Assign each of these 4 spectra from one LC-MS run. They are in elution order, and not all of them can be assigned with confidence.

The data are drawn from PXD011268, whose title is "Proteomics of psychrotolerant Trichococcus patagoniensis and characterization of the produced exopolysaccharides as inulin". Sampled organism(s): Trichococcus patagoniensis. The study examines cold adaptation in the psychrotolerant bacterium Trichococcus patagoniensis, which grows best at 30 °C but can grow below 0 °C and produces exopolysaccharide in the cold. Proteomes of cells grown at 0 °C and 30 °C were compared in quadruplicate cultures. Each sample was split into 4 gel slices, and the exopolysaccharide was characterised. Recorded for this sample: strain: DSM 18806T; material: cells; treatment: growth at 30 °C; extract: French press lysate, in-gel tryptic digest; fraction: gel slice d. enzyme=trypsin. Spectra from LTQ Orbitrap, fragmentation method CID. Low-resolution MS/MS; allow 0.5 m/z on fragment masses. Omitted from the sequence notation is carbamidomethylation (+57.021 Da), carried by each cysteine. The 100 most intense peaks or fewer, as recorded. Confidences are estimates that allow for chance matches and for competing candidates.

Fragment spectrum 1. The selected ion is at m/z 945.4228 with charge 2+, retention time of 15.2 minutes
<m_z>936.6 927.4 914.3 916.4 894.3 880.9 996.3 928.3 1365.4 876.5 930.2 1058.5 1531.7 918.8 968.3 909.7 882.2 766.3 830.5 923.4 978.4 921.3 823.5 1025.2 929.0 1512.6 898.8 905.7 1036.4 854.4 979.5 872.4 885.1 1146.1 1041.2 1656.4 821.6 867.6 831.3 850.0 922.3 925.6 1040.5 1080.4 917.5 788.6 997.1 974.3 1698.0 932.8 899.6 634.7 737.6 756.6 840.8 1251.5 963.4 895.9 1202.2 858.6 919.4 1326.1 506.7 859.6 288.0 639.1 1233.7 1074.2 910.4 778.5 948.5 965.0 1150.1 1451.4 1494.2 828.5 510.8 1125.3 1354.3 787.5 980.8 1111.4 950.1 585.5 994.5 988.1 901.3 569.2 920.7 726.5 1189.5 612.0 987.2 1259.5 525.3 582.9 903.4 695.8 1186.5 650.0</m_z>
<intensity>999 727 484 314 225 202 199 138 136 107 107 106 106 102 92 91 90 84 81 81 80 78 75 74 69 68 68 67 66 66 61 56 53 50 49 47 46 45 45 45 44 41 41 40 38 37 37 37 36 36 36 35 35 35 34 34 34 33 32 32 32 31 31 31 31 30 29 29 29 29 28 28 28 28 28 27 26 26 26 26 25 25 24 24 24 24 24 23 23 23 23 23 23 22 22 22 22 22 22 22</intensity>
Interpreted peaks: -
Best hit: not identified
Observed mass: 1888.831 Da

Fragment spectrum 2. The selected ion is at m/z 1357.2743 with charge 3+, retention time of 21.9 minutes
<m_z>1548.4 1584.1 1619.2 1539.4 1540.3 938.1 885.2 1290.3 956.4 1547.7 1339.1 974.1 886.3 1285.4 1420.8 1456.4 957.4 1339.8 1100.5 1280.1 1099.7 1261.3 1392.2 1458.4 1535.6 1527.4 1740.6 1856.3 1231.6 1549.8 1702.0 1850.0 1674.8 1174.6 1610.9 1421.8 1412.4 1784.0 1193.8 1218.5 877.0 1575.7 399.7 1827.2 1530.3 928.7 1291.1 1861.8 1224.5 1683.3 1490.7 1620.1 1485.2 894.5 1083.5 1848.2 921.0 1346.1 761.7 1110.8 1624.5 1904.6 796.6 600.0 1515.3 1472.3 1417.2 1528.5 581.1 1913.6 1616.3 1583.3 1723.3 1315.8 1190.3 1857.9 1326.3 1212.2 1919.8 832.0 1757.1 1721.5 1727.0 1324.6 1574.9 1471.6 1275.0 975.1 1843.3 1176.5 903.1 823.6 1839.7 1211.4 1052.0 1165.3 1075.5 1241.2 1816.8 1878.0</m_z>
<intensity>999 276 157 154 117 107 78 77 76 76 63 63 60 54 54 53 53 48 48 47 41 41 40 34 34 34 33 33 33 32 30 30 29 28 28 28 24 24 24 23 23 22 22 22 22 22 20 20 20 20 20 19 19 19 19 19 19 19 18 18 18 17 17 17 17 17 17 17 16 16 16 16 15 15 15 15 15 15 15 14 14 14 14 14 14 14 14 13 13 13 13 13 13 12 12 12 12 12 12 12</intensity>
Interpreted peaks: 1548.4 y28++; 1584.1 y29++; 1619.2 y30++; 1539.4 y28-H2O++; 1290.3 y23++; 956.4 b11-H2O; 1547.7 b17; 1285.4 y11; 1420.8 y25++; 1456.4 y26++; 957.4 b11-H2O M+1; 1100.5 y9; 1527.4 y13; 1174.6 y20++; 1827.2 y34++; 1528.5 y13 M+1
Best hit: ETGAGSSNQAAPSANFGSSKSFESNQNQGQYNNQYSSPK selected as M+1
How sure: almost certain
Runners-up: none
Protein match: Single-stranded DNA-binding protein (C8U37_11359, A0A2T5IIM9) | Observed mass: 4068.801 Da (M+1 peak) | Residues the ladder does not order: E1-G5, S6-Q9, P12-S13, N15-F16, K20-Q26, N27-Q28, G29-Q30, Y31-K39

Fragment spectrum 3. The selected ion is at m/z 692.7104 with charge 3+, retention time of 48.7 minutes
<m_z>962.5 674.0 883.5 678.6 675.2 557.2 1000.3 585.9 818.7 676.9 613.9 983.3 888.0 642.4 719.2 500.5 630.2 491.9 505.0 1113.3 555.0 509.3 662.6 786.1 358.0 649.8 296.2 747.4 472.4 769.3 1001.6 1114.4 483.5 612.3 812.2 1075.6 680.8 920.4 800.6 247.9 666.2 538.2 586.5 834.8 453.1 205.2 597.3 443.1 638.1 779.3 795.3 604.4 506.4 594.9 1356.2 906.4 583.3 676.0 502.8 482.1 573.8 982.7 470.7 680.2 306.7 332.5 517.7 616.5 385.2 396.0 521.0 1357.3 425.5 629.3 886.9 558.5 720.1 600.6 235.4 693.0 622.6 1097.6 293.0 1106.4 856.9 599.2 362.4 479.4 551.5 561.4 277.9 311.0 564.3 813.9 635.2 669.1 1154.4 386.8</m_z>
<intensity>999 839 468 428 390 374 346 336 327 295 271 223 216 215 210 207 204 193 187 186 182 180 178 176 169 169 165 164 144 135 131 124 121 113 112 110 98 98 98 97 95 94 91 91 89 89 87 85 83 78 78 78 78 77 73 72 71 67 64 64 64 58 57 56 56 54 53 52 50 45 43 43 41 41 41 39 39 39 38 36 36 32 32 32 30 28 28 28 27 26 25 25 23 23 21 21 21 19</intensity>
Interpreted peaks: 962.5 y9; 678.6 b13++; 557.2 b10++; 1000.3 b9; 585.9 b11++; 613.9 b12++; 719.2 y6; 500.5 b9++; 1113.3 b10; 786.1 b7; 1114.4 b10 M+1; 800.6 b15++; 247.9 y2; 538.2 y10++; 834.8 y16-H2O++; 453.1 y8++; 720.1 y6 M+1
Best hit: QPYVQGLTLLGGEPFLNTK selected as M+1
How sure: almost certain
Runners-up: none
Protein match: Anaerobic ribonucleoside-triphosphate reductase-activating protein (C8U37_11193, A0A2T5IJK4) | Observed mass: 2075.109 Da (M+1 peak) | Residues the ladder does not order: Q1-L7, T8-L9, P14-F15, L16-N17, T18-K19

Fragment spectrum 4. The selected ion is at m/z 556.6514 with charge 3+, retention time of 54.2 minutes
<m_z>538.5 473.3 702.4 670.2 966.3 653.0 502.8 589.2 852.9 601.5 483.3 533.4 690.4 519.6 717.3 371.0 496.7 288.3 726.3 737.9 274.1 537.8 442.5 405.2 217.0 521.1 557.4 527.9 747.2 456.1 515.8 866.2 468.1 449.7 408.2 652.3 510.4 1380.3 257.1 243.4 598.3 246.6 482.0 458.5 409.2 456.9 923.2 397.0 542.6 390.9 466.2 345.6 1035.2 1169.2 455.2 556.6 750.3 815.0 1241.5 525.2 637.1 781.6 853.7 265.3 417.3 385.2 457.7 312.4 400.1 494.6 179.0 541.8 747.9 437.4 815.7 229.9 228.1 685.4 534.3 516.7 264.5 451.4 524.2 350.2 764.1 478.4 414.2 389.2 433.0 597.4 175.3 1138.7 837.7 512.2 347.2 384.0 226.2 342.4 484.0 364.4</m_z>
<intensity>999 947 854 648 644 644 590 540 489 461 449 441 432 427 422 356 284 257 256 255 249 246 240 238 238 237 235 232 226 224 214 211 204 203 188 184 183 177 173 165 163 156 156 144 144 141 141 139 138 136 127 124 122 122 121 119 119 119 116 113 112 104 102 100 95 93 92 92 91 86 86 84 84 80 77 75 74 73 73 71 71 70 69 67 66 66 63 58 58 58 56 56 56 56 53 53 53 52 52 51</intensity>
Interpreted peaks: 473.3 y4; 702.4 y6; 670.2 y12++; 589.2 b11-H2O++; 601.5 y5; 483.3 b9++; 690.4 b13++; 288.3 y2; 747.2 b14++; 408.2 y7++ or b4-H2O; 652.3 b6; 781.6 b7 or y14-H2O++; 815.7 y7; 685.4 y6-NH3; 175.3 y1
Best hit: SQLPLIEAITQGQLR selected as M+1
How sure: about even
Runners-up: SQ(+0.98)LPLIEAITQGQLR, less likely
Either deamidation, or the instrument picked a heavier isotope.
Protein match: Large ribosomal subunit protein bL19 (rplS, A0A2T5IAE0) | Observed mass: 1666.932 Da (M+1 peak)